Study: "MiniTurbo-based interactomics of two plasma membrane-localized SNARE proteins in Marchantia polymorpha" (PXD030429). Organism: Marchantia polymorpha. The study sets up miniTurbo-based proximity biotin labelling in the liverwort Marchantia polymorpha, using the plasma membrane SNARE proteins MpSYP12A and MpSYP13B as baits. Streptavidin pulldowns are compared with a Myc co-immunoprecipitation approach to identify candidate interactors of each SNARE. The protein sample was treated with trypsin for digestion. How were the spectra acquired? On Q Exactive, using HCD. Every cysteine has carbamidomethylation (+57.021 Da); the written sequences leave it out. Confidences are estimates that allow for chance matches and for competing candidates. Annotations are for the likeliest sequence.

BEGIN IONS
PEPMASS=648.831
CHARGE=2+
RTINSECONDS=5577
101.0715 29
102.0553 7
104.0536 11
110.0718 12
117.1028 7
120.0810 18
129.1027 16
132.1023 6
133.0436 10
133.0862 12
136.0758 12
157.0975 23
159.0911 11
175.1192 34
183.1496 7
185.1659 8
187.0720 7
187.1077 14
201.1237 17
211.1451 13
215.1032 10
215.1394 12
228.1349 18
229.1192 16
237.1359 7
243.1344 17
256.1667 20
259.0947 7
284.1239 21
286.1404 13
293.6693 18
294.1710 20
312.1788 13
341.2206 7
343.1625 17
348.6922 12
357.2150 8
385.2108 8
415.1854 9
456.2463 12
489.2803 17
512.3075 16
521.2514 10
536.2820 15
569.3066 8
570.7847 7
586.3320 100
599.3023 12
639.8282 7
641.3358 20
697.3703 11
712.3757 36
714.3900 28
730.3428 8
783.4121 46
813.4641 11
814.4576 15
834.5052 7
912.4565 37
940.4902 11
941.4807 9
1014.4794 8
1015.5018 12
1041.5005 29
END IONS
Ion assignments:
y1 +R 175.1192
y2 +H 312.1788
y5 +ETV 641.3358
y6 +A 712.3757
y7 +A 783.4121
y8 +E 912.4565
y9 +E 1041.5005
y9++ 521.2514
y10++ +V 570.7847
y11++ +G 599.3023
b2 +VG 157.0975
b3 +V 256.1667
b4 +E 385.2108
a2 129.1027
a4 357.2150
precursor-H2O++ 639.8282
internal GVE 286.1404
internal GVEE 415.1854
imm(E) 102.0553
imm(H) 110.0718
Top hit: VGVEEAAETVHR [firm]
Mods: none
Theoretical neutral mass: 1295.6470 Da
Explained intensity: 36%
Backbone bonds with an ion: 9 of 11
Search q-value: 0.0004
Precursor neutral mass: 1295.647 Da
Residues whose order the peaks leave open: E8-V10